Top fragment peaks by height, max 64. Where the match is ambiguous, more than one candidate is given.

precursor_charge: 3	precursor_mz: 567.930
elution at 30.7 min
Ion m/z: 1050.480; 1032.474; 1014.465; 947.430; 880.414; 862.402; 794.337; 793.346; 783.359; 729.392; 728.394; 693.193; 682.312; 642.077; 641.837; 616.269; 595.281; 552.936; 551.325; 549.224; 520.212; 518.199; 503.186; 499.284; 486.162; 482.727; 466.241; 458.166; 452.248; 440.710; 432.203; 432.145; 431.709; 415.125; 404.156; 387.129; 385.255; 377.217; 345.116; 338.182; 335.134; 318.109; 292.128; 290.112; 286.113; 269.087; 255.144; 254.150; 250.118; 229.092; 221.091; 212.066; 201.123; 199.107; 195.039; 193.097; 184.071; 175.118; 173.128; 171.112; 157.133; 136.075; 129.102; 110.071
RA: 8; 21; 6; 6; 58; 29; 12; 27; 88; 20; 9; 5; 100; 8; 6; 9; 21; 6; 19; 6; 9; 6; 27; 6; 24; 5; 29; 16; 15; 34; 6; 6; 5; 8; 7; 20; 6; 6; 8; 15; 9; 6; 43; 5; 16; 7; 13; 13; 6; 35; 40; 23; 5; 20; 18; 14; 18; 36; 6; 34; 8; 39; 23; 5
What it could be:
  NNGYAISTPTSEQYR with an M+1 precursor (confidence 90%)
Modified residues: none
Molecular formula: C72H109N21O27
Intensity explained: 66%
Bonds covered: 10 of 14
Source protein: 2-oxoisovalerate dehydrogenase subunit alpha, mitochondrial (BCKDHA, P12694)
Residues: 266-280
Marked peaks:
136.075 → immonium Y
171.112 → TP-CO internal
173.128 → IS-CO internal
175.118 → y1
193.097 → GY-CO internal
199.107 → TP internal
201.123 → IS internal
212.066 → b2-NH3
221.091 → GY internal
229.092 → b2
269.087 → b3-NH3
286.113 → b3
292.128 → QY internal
335.134 → NGY internal
338.182 → y2
431.709 → y7-H2O^2
432.145 → b4-NH3
440.710 → y7^2
466.241 → y3
503.186 → b5-NH3
520.212 → b5
595.281 → y4
616.269 → b6-NH3
682.312 → y5
783.359 → y6
862.402 → y7-H2O
880.414 → y7
1050.480 → y9-H2O

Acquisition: This one is from Homo sapiens. Digestion was done with trypsin. Peptide fragmentation: HCD.